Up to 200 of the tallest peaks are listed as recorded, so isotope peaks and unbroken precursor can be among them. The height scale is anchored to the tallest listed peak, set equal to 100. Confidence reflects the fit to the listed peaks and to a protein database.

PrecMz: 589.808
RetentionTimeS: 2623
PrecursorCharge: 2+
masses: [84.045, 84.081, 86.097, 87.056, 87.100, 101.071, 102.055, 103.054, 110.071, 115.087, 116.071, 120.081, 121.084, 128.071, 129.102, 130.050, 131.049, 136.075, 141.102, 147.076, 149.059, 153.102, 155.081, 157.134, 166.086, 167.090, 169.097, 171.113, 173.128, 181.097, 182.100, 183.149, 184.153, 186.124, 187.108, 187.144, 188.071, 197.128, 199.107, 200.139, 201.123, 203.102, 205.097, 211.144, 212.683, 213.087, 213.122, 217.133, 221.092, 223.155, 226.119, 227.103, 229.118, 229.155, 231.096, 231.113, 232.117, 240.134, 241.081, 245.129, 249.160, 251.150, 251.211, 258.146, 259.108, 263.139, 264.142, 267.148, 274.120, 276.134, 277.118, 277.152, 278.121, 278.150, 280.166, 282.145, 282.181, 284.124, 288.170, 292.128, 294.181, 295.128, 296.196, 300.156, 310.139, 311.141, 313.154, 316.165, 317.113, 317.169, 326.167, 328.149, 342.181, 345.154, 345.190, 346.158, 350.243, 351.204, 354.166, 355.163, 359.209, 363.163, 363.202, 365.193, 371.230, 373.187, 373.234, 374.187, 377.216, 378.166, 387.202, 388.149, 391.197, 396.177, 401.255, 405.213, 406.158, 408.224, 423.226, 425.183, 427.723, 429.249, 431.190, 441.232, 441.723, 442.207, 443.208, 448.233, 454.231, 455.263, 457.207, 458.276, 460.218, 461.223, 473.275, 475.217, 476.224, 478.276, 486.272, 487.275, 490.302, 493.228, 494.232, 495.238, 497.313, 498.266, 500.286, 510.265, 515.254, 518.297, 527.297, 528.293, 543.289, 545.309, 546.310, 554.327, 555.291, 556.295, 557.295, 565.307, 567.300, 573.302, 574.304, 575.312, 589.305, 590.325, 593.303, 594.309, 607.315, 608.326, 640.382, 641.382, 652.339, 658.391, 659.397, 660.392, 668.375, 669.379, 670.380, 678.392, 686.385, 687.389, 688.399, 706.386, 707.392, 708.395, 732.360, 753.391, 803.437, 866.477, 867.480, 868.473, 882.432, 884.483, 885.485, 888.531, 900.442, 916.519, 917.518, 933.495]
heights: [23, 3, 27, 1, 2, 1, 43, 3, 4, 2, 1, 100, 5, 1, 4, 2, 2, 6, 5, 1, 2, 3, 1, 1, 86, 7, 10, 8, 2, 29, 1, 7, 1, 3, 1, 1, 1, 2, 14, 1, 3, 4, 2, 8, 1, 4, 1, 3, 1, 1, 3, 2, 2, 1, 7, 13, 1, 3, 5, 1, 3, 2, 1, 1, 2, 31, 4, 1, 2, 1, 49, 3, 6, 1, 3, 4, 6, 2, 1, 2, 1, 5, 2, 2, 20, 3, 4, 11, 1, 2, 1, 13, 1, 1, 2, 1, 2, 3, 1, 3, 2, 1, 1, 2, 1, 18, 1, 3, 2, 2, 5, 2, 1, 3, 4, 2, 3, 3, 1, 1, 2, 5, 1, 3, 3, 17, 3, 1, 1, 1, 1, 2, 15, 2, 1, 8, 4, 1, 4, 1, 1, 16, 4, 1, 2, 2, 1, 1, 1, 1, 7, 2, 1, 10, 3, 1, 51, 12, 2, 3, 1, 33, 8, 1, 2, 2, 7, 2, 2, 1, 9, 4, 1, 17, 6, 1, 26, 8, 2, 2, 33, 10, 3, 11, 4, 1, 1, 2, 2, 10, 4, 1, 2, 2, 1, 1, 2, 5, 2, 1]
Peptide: IPAFGSIPTEF
Confidence in the match: near certain, 99%
Molecular formula: C57H83N11O16
Theoretical neutral mass: 1177.6019 Da
Matched intensity: 74%
Backbone bonds with an ion: 9 of 10
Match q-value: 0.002
Residues the ladder does not order: I1-P2
Ion assignments:
* 120.081 = F immonium
* 166.086 = y1
* 555.291 = b6-H2O
* 277.118 = y2-H2O
* 102.055 = E immonium
* 686.385 = b7
* 573.302 = b6
* 181.097 = int(PT-H2O)
* 86.097 = L/I immonium
* 668.375 = b7-H2O
* 84.045 = E-H2O immonium
* 310.139 = int(PTE-H2O)
* 373.187 = int(PAFG)
* 658.391 = a7
* 493.228 = y4
* 460.218 = int(PAFGS)
* 199.107 = int(PT)
* 328.149 = int(PTE)
* 556.295 = b6-H2O M+1
* 316.165 = int(PAF)
* 169.097 = int(PA)
* 687.389 = b7 M+1
* 545.309 = a6
* 866.477 = b9-H2O
* 171.113 = int(PT-CO)
* 669.379 = b7-H2O M+1
* 475.217 = y4-H2O
* 211.144 = b2
* 574.304 = b6 M+1
* 167.090 = y1 M+1
* 231.096 = int(TE)
* 183.149 = a2
* 282.181 = b3
* 278.121 = y2-H2O M+1
* 659.397 = a7 M+1
* 429.249 = b4
* 121.084 = F immonium M+1
* 295.128 = y2
* 141.102 = int(PA-CO)
* 213.087 = int(TE-H2O)
* 486.272 = b5
* 476.224 = y4-H2O M+1
* 867.480 = b9-H2O M+1
* 203.102 = int(TE-CO)
* 494.232 = y4 M+1
* 401.255 = a4
* 201.123 = int(SI)
* 396.177 = y3
* 441.232 = int(IPTE)
* 546.310 = a6 M+1
* 374.187 = int(PAFG) M+1
* 240.134 = int(GSI-H2O)
* 311.141 = int(PTE-H2O) M+1
* 670.380 = b7-H2O M+2
* 292.128 = int(FGS)
* 274.120 = int(FGS-H2O)
* 557.295 = b6-H2O M+2
* 461.223 = int(PAFGS) M+1
* 87.100 = L/I immonium M+1
* 884.483 = b9
* 205.097 = int(FG)
* 405.213 = int(FGSI)
* 173.128 = int(SI-CO)
* 317.169 = int(PAF) M+1
* 378.166 = y3-H2O
* 458.276 = a5
* 575.312 = b6 M+2
* 182.100 = int(PT-H2O) M+1
* 363.163 = int(AFGS)
* 487.275 = b5 M+1
* 258.146 = int(GSI)
* 495.238 = y4 M+2
* 885.485 = b9 M+1
* 276.134 = int(AFG)
* 184.153 = a2 M+1
* 732.360 = y7-H2O

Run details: Organisms in this study: Bos taurus and Ovis aries. Cheese shaken and sonicated in water at 40 °C, centrifuged, Folch extraction and C18 SPE, filtered; nanoLC on Magic C18 column, 60-min gradient, Q Exactive Plus data-dependent HCD MS/MS. Experimental condition: material: cheese; extract: water extract, Folch upper phase, C18 SPE peptides. The sample was digested using trypsin.